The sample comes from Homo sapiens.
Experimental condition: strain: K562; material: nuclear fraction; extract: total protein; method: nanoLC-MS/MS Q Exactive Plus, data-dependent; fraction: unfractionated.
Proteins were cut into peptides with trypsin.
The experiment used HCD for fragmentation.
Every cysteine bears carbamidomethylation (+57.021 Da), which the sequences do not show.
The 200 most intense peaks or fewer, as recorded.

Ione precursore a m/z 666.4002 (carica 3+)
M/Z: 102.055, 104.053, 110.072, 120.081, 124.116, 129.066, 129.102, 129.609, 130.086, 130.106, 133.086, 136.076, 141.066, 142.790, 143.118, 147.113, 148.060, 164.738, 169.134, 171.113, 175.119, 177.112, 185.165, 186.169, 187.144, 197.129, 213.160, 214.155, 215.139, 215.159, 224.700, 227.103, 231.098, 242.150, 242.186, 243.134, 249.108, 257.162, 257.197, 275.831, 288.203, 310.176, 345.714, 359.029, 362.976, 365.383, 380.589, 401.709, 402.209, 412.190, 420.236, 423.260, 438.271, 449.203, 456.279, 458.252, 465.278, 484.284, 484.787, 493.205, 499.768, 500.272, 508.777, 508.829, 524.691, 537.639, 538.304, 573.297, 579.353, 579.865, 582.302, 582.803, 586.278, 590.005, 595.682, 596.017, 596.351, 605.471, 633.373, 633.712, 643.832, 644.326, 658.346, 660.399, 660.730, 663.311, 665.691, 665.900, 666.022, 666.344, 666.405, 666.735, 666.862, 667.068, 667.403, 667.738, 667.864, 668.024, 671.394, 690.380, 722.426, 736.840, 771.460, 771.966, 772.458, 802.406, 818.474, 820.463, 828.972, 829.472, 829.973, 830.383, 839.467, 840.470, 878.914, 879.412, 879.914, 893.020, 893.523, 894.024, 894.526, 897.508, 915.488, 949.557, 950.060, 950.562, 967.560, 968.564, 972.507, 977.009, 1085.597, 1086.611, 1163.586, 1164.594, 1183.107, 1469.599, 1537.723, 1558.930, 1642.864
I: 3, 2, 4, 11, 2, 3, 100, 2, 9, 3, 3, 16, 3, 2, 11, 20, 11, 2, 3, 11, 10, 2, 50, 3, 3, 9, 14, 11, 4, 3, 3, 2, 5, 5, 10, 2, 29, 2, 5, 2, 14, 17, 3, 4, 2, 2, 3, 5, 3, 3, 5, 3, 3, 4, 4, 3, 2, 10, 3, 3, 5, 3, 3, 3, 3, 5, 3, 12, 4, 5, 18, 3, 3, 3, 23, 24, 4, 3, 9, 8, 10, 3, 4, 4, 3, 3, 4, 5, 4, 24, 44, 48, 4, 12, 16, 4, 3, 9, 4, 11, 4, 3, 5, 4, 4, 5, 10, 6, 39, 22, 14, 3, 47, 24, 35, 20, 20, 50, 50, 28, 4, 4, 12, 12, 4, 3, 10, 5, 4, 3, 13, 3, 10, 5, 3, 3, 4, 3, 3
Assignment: VLKDVYALKKPYGVLYK, probability 99%
PTMs: none
Share of listed intensity explained: 50%
Species: Homo sapiens
Neutral mass: 1996.179 Da
Residues the ladder does not order: V5-K9, P11-Y12, G13-V14
Peak annotations: y1-H2O = 129.10, y15++ M+1 = 893.52, y15++ = 893.02, a2 = 185.17, y7 = 839.47, y14++ = 828.97, y15++ M+2 = 894.02, y15+++ M+1 = 596.02, y7 M+1 = 840.47, y15+++ = 595.68, y14++ M+1 = 829.47, y1 = 147.11, y2 = 310.18, Imm-Y = 136.08, y14++ M+2 = 829.97, b2 = 213.16, y16++ = 949.56, y8++ = 484.28, y8 = 967.56, y16+++ = 633.37, y1-NH3 = 130.09, y16+++ M+1 = 633.71, y14-NH3++ = 820.46, y7++ = 420.24, y8 M+1 = 968.56, y13++ = 771.46, b10++ = 579.87, y15++ M+3 = 894.53, y16++ M+1 = 950.06, y5 = 579.35, b4 = 456.28, y15+++ M+2 = 596.35, y13++ M+1 = 771.97, internal DVYA = 449.20, p-H2O+++ = 660.40, y1-H2O M+1 = 130.11, y16++ M+2 = 950.56, y8++ M+1 = 484.79, a2 M+1 = 186.17, y3 = 423.26, p-H2O+++ M+1 = 660.73, b4-H2O = 438.27